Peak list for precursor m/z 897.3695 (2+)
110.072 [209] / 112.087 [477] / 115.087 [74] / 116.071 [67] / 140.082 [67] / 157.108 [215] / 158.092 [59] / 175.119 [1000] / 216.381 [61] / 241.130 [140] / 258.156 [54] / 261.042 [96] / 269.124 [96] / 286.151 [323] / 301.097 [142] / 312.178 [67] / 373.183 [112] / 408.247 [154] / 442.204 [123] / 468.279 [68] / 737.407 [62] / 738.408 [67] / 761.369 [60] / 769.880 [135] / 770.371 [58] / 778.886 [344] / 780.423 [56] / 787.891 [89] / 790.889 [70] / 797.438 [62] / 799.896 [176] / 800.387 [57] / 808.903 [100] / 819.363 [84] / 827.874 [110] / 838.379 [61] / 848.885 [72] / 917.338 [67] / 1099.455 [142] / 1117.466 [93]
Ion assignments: 110.072 [imm. H]; 112.087 [imm. R-NH3]; 157.108 [y1-H2O]; 158.092 [y1-NH3]; 175.119 [y1]; 258.156 [a2]; 269.124 [b2-NH3]; 286.151 [b2]; 373.183 [b3]; 442.204 [b4-H3PO4]; 468.279 [y3]; 819.363 [b7-H3PO4]; 917.338 [b7]; 1099.455 [b9-H3PO4]
Assignment: RESS[+79.9663]VYDIS[+79.9663]EHRR
Confidence: 65%
Alternatives: RESSVY[+79.9663]DIS[+79.9663]EHRR (15%); RESS[+79.9663]VY[+79.9663]DISEHRR (10%)
These differ only in where the modification sits.
Protein's organism: Mus musculus
Precursor neutral mass: 1792.724 Da

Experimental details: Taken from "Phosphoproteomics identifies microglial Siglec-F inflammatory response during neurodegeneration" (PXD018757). Biological source: Mus musculus. The sample: method: TMT labelled, phosphopeptide enrichment, LC-MS/MS; extract: phosphotyrosine enrichment. The protein sample was treated with trypsin for digestion. The fragments were produced by HCD.